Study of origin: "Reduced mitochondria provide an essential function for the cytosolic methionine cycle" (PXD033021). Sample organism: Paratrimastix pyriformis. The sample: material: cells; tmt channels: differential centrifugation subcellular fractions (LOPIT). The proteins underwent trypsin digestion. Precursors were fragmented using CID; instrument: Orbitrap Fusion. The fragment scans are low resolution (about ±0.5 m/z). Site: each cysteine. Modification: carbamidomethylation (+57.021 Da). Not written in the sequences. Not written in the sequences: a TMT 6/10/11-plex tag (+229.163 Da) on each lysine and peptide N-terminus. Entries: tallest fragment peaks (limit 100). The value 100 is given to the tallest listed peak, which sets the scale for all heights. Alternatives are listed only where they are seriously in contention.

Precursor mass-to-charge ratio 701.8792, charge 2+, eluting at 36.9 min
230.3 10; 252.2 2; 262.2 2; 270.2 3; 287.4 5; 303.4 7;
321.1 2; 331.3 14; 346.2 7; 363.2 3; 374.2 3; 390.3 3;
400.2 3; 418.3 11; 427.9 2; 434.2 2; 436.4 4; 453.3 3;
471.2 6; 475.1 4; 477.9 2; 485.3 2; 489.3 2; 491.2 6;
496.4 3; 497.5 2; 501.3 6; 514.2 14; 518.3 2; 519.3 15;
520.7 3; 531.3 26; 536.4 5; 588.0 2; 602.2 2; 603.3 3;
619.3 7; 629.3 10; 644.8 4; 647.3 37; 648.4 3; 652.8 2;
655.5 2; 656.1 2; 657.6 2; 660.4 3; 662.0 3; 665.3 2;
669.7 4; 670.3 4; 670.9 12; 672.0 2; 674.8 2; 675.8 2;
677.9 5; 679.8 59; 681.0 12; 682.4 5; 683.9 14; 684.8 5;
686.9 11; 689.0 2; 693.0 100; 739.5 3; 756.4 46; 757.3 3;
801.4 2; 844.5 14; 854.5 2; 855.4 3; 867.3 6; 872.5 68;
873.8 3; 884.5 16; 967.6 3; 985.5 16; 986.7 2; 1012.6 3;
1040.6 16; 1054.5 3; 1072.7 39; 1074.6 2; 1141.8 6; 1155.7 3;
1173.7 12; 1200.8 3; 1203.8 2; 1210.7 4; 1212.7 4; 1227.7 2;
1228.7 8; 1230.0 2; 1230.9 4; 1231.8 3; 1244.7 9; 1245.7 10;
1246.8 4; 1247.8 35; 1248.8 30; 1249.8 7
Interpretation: TSTQGPAPATSR (prob. 99%)
Modifications: only the fixed ones
Chemical formula: C55[13C]4H100N17[15N]O21
Theoretical neutral mass: 1401.7415 Da
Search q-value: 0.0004
From protein: protein-tyrosine-phosphatase (PAPYR_3246, A0ABQ8UN49)
Organism: Paratrimastix pyriformis
Measured neutral mass: 1401.744 Da
Marked peaks:
precursor-H2O²⁺: 693.0
b7: 872.5
y8: 756.4
y11: 1072.7
b4: 647.3
y5: 531.3
y9: 884.5
y10: 985.5
b9: 1040.6
b3: 519.3
a7: 844.5
y5-NH3: 514.2
b1: 331.3
b2: 418.3
b4-H2O: 629.3
b11: 1228.7
a4: 619.3
y3-NH3: 346.2
b10: 1141.8
b3-H2O: 501.3
a3: 491.2
y7-NH3: 682.4
b11-H2O: 1210.7
y8 M+1: 757.3
y3: 363.2
a9: 1012.6
y11-H2O: 1054.5
a2: 390.3
b2-H2O: 400.2
b4 M+1: 648.4
b7-NH3: 855.4
y2: 262.2
y10 M+1: 986.7
b7-H2O: 854.5
b6: 801.4
y4: 434.2